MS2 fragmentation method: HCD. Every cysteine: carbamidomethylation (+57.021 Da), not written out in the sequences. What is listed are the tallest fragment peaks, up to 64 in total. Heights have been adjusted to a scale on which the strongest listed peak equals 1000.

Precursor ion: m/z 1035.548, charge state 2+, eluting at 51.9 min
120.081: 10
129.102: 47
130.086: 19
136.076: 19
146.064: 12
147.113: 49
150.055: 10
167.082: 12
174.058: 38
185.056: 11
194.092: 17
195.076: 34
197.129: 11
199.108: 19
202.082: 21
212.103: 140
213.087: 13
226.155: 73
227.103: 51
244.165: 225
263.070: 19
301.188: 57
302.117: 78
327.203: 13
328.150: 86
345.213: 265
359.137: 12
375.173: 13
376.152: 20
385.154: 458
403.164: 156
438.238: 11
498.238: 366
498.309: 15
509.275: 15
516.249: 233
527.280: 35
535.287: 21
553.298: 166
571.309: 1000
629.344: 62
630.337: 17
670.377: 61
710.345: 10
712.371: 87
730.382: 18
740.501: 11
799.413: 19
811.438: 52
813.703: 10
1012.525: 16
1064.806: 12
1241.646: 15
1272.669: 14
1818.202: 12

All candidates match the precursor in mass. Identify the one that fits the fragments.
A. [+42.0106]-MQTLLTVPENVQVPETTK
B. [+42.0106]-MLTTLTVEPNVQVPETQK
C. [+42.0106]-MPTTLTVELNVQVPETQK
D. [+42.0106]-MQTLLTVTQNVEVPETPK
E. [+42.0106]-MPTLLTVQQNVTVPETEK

The answer is D, [+42.0106]-MQTLLTVTQNVEVPETPK.

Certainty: fairly high, 90%
Peak identities:
129.102: y1-H2O
130.086: y1-NH3
146.064: a1
147.113: y1
174.058: b1
197.129: int. VP
199.108: int. TP
226.155: y2-H2O
227.103: int. PE
244.165: y2
302.117: b2
327.203: y3-H2O
328.150: int. PET
345.213: y3
375.173: a3
385.154: b3-H2O
403.164: b3
498.238: b4-H2O
516.249: b4
553.298: y5-H2O
571.309: y5
670.377: y6
712.371: b6-H2O
730.382: b6
799.413: y7
811.438: b7-H2O
1012.525: y9
1241.646: y11